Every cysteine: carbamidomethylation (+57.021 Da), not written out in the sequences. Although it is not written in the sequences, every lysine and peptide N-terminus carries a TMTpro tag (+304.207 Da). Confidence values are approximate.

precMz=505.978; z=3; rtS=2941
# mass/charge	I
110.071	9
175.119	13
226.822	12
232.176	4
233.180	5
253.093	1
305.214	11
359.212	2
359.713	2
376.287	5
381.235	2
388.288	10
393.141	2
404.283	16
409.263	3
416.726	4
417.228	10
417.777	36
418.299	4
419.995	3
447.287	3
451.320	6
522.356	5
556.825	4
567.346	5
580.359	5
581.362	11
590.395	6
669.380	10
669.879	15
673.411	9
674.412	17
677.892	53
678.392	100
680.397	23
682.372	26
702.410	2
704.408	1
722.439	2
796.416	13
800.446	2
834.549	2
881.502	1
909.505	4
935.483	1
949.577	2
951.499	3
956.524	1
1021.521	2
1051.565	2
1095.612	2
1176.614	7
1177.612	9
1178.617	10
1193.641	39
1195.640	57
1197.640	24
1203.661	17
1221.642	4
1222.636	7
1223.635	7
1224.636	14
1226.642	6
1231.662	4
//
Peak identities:
175.119,y1+
305.214,whole tag
376.287,a1+
404.283,b1+
409.263,y4-NH3++
417.777,y4++
556.825,y6++
567.346,b2+
590.395,y2-NH3+
682.372,b3+
796.416,b4+
834.549,y4+
881.502,a5+
909.505,b5+
949.577,y5+
1095.612,y6-NH3+
Call: VYDNLKR - 0.99
Mods: only the fixed ones | Calculated mass: 1514.9066 Da | Matched intensity: 21% | Bond coverage: 6 of 6 | Residues the ladder does not order: none

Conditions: For digestion, trypsin was used. Data acquired on Orbitrap Fusion Lumos.